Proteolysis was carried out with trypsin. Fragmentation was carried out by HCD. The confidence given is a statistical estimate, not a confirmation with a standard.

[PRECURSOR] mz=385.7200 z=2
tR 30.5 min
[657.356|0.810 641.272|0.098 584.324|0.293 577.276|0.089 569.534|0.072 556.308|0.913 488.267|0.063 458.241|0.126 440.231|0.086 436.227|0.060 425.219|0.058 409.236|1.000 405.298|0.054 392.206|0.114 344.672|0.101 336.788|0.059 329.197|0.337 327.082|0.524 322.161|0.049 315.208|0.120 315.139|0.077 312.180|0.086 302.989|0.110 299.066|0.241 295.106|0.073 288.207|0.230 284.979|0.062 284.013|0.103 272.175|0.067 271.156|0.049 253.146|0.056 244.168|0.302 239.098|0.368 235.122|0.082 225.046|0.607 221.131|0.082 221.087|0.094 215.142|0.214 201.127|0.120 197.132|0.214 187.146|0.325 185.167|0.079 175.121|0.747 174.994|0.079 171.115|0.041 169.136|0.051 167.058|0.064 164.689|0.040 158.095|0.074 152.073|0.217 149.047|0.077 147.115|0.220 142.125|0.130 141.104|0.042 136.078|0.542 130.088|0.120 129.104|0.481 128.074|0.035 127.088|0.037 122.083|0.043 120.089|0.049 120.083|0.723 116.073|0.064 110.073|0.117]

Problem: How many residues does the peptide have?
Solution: Residue count: 6.

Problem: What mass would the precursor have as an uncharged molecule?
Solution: 769.425 Da, found by subtracting 1.00728 from the m/z and multiplying the difference by 2.

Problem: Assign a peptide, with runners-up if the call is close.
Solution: ITFPHR
Estimated confidence: fairly confident
Close rivals: none in contention

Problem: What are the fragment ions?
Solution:
110.073 immonium H
120.083 immonium F
158.095 y1-NH3
175.121 y1
187.146 a2
197.132 b2-H2O
215.142 b2
235.122 internal PH
312.180 y2
392.206 y3-NH3
409.236 y3
556.308 y4
657.356 y5

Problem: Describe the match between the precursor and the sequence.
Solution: The expected m/z is 385.7190, making the error +2.5 ppm.

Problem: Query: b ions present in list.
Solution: b2.